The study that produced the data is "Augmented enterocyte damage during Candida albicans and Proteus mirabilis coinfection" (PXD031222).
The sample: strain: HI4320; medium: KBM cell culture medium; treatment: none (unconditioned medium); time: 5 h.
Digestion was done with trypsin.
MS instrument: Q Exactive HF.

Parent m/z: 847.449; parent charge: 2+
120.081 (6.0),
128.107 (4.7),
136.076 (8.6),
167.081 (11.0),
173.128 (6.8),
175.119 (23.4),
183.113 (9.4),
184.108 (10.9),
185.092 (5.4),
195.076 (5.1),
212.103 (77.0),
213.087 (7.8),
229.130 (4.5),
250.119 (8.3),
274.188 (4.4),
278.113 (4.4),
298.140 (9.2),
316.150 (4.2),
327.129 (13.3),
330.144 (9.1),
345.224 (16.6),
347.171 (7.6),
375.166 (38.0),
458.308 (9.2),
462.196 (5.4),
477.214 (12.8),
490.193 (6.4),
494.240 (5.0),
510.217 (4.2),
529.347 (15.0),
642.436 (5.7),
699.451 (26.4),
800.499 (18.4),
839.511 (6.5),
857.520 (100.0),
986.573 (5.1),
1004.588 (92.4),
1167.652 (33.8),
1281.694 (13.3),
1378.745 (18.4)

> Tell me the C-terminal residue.
Arginine (R).

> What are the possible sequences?
VTDPNYFGTGLAIAVR
Confidence in the match: confident, 99%

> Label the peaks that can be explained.
175.119 y1; 274.188 y2; 345.224 y3; 458.308 y4; 529.347 y5; 699.451 y7; 800.499 y8; 857.520 y9; 1004.588 y10; 1167.652 y11; 1281.694 y12; 1378.745 y13; 316.150 b3; 839.511 y9-H2O; 986.573 y10-H2O; 183.113 b2-H2O; 298.140 b3-H2O; 510.217 b5-NH3; 173.128 a2; 184.108 int(PN-CO); 185.092 int(DP-CO); 212.103 int(PN); 213.087 int(DP); 250.119 int(NY-CO); 278.113 int(NY); 327.129 int(DPN); 375.166 int(PNY); 490.193 int(DPNY); 120.081 imm F; 136.076 imm Y

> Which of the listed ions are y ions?
y1, y2, y3, y4, y5, y7, y8, y9, y10, y11, y12 and y13.

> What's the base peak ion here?
The signal at m/z 857.520 corresponds to y9, namely the last 9 residues (GTGLAIAVR), charge 1+.